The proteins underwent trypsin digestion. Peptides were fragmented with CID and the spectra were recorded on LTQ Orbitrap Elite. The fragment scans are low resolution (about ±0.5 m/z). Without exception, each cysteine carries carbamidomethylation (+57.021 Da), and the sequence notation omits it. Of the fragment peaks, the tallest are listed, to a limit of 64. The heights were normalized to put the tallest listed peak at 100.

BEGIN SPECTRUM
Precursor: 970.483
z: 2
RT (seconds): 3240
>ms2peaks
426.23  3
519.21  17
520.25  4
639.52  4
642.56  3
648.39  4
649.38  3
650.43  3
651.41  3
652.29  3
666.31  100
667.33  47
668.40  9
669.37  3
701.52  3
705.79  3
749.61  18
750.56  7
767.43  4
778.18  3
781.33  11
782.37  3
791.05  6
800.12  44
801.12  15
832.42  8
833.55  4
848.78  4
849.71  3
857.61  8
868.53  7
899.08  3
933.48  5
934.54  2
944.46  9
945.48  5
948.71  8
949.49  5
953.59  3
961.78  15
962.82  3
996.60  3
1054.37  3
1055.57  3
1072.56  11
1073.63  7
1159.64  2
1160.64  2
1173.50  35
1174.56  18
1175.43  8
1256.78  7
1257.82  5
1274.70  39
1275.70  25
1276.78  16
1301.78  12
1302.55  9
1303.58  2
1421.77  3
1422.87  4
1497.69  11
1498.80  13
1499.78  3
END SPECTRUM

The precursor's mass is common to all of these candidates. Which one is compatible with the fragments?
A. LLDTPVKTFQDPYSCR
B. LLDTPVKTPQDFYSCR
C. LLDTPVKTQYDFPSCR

C, that is, LLDTPVKTQYDFPSCR. For the b and y ions, the match counts are 11 for A, 11 for B and 19 for C.

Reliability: firm, 99%
Labelled peaks:
519.21 → y4
520.25 → y4 iso1
639.52 → b6
648.39 → y5-H2O
666.31 → y5
667.33 → y5 iso1
749.61 → y12²⁺ or b7-H2O
767.43 → b7
781.33 → y6
782.37 → y6 iso1
800.12 → y13²⁺
868.53 → b8
944.46 → y7
945.48 → y7 iso1
961.78 → p-H2O²⁺
996.60 → b9
1054.37 → y8-H2O
1072.56 → y8
1073.63 → y8 iso1
1159.64 → b10
1173.50 → y9
1174.56 → y9 iso1
1256.78 → b11-H2O
1257.82 → b11-H2O iso1
1274.70 → b11
1275.70 → b11 iso1
1301.78 → y10
1421.77 → b12
1497.69 → y12